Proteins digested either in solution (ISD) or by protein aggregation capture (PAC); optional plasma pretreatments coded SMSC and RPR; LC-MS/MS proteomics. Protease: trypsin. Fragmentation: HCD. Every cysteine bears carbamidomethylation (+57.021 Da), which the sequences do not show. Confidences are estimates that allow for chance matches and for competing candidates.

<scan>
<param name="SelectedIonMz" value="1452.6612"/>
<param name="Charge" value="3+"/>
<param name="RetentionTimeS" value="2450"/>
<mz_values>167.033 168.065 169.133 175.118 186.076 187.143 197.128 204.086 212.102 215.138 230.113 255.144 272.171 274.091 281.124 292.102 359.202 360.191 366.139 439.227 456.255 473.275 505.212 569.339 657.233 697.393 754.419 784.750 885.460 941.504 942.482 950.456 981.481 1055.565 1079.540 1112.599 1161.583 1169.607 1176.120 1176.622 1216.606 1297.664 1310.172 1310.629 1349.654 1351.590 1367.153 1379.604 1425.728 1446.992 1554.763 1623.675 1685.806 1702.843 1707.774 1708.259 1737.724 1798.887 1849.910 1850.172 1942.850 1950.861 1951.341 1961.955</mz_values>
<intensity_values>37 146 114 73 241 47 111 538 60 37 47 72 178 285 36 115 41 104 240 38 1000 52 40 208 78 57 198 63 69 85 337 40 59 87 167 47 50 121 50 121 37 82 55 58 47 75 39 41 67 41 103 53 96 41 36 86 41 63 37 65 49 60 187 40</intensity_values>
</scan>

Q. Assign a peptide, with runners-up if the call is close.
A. TLTQNTQYNDAEDEGGPNSYPVYLMEQQNLGMGQIPSPR [99%]

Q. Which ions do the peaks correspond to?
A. 175.118: y1, 187.143: a2, 197.128: b2-18, 212.102: internal PN, 215.138: b2, 230.113: internal TQ, 255.144: y2-17, 272.171: y2, 359.202: y3, 360.191: internal YPV, 439.227: y4-17, 456.255: y4, 473.275: internal PVYL, 569.339: y5, 697.393: y6, 754.419: y7, 885.460: y8, 942.482: y9, 950.456: b8, 981.481: y17^2, 1055.565: y10, 1079.540: y19^2, 1169.607: y11, 1297.664: y12, 1367.153: y25^2, 1379.604: b12, 1425.728: y13, 1446.992: prec-17^3, 1554.763: y14, 1623.675: b14, 1685.806: y15, 1737.724: b16, 1798.887: y16, 1961.955: y17

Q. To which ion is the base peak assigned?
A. m/z 456.255 is identified as y4, representing the last 4 residues (PSPR), charge 1+.